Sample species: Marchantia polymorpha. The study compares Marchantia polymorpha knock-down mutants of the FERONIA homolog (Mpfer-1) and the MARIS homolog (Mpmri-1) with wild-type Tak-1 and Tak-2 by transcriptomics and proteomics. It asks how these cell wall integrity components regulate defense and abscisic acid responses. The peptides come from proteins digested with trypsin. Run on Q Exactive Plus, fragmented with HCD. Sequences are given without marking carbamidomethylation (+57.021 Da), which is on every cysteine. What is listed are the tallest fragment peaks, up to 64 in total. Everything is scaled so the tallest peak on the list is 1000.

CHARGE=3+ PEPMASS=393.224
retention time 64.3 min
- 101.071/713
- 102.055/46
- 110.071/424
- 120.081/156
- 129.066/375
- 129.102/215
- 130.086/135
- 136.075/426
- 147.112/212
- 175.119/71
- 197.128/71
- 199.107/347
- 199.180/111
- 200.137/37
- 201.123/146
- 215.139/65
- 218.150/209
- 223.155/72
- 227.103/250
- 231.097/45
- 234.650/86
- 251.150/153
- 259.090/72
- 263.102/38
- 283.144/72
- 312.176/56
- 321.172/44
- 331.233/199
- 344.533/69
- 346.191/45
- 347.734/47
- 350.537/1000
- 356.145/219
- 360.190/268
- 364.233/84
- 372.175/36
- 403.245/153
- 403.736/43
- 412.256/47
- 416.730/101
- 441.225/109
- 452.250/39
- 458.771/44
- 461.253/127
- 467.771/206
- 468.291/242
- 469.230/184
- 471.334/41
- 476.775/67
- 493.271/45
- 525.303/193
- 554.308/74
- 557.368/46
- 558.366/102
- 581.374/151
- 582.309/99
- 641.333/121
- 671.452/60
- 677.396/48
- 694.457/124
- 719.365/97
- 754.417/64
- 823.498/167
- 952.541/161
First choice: GAPEEILHLAK
Estimated confidence: secure, 99%
Explained intensity: 72%
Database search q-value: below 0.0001
Stretches of unproven order: G1-A2
Peak labels: 101.071: a(2), 102.055: E immonium, 110.071: H immonium, 129.066: b(2), 129.102: y(1)-18, 130.086: y(1)-17, 147.112: y(1), 199.107: internal PE-28, 201.123: y(2)-17, 218.150: y(2), 223.155: internal LH-28, 227.103: internal PE, 231.097: internal EE-28, 234.650: y(4)(2+), 251.150: internal LH, 259.090: internal EE, 331.233: y(3), 347.734: y(6)(2+), 350.537: y(9)(3+), 356.145: internal PEE, 364.233: internal ILH, 372.175: internal EEI, 403.245: y(7)-18(2+), 403.736: y(7)-17(2+), 412.256: y(7)(2+), 467.771: y(8)-18(2+), 468.291: y(4), 469.230: internal PEEI, 476.775: y(8)(2+), 525.303: y(9)(2+), 581.374: y(5), 582.309: internal PEEIL, 694.457: y(6), 823.498: y(7), 952.541: y(8)